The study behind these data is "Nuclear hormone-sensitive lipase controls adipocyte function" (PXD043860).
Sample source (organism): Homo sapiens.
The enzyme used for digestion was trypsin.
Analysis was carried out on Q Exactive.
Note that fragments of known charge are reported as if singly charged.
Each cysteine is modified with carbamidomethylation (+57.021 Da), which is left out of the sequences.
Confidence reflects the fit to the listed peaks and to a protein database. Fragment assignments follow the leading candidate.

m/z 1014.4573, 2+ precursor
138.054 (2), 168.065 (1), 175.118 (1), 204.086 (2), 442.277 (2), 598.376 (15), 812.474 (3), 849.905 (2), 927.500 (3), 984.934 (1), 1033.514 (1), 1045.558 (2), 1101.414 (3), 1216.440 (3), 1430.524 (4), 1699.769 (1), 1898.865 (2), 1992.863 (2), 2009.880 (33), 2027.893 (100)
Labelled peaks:
- 175.118: y1
- 598.376: y5
- 812.474: y7
- 927.500: y8
- 849.905: y14 2+
- 1898.865: y16
- 1101.414: b9
- 1216.440: b10
- 1430.524: b12
- 2027.893: precursor
What it could be:
- EAENFHEEDDVDVRPAR: fairly confident
Modified residues: none
Matched intensity: 73%
Bonds covered: 6 of 16
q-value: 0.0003
Source protein: Nexilin (NEXN, Q0ZGT2)
Location: 485-501
Species: Homo sapiens
Residues whose order the peaks leave open: A2-E3, N4-D9, V11-D12, V13-A16